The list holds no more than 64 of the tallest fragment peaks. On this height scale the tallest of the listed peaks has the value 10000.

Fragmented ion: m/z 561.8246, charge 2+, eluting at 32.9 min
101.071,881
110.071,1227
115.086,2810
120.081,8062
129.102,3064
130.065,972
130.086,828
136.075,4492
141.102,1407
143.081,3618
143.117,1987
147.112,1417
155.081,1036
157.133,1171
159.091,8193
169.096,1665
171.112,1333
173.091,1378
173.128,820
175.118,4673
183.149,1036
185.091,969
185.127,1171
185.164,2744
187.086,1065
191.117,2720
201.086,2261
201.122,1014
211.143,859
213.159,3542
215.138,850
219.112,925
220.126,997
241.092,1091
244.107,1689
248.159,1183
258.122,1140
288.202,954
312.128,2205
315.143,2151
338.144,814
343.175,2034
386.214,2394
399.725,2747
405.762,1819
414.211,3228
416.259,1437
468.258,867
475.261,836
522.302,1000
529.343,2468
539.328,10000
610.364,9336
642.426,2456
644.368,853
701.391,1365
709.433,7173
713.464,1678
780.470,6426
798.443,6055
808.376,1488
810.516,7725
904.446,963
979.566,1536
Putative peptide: VGWAVAPPAVR
Reliability: 99%
Next best: n/a
Molecular formula: C53H83N15O12; Precursor mass error: +0.1 ppm; Matched intensity: 38%; Order taken from the database: V1-W3, P7-V10
Peak annotations: 129.102: a2; 159.091: imm(W); 175.118: y1; 315.143: int GWA; 343.175: b3; 386.214: a4; 414.211: b4; 475.261: y9-NH3^2; 522.302: y5-NH3; 539.328: y5; 610.364: y6; 709.433: y7; 780.470: y8

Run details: Recorded for this sample: organism: Homo sapiens; material: ancient dental calculus; protein fraction: insoluble (GuHCl). Cleavage enzyme: trypsin.